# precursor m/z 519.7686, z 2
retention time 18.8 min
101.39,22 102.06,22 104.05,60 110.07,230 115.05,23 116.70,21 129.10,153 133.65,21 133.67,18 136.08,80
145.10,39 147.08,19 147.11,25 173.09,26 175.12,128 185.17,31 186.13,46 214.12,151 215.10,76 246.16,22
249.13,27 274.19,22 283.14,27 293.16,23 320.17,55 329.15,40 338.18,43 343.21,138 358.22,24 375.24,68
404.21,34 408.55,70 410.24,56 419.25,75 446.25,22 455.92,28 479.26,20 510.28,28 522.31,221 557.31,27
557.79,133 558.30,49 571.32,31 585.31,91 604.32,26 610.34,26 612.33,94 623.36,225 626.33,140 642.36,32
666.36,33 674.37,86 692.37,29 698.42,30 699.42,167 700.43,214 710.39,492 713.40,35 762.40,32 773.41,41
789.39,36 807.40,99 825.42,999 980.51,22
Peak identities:
- 175.12: y1
- 274.19: y2
- 375.24: y3
- 522.31: y4
- 623.36: y5
- 710.39: y6
- 825.42: y7
- 115.05: b2
- 214.12: b3
- 329.15: b4
- 358.22: y3-NH3
- 692.37: y6-H2O
- 807.40: y7-H2O
- 404.21: y7-H2O++
- 186.13: a3
- 215.10: VD internal
- 249.13: TF internal
Candidates:
- GGVDSTFTVR (very strong, 99%)
Error: +8.2 ppm | Matched intensity: 50% | Bond coverage: 8 of 9 | Source protein: Large ribosomal subunit protein bL19 (rplS, A0A4P6HJE3) | Precursor neutral mass: 1037.523 Da | Residues whose order the peaks leave open: none

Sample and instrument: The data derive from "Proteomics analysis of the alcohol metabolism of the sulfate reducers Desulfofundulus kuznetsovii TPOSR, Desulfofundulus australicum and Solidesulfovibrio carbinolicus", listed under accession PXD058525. Experimental condition: material: cells; genotype: wild type; treatment: electron donor: ethanol; dose: 20 mM; medium: sulfate basal medium with cobalt and vitamin B12; time: mid-exponential phase. Protease: trypsin. Instrument = Orbitrap Exploris 480; fragmentation = HCD.